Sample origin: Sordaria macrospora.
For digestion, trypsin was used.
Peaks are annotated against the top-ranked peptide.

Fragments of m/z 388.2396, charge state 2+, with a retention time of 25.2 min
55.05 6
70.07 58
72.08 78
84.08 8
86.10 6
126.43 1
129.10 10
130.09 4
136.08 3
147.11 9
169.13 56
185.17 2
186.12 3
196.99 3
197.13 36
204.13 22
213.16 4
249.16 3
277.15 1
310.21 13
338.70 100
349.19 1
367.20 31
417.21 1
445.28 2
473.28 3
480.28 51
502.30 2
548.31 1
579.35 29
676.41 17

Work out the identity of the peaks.
70.07 imm(P)
72.08 imm(V)
84.08 imm(K-NH3)
86.10 imm(L/I)
129.10 y1-H2O+
130.09 y1-NH3+
136.08 imm(Y)
147.11 y1+
169.13 a2+
185.17 internal-VL-CO
186.12 y2-H2O+
197.13 b2+
204.13 y2+
213.16 internal-VL
249.16 internal-LY-CO
277.15 internal-LY
310.21 internal-PVL
338.70 y6++
349.19 y3-H2O+
367.20 y3+
473.28 internal-PVLY
480.28 y4+
579.35 y5+
676.41 y6+

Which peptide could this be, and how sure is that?
VPVLYGK 99%

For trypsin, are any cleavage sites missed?
Zero.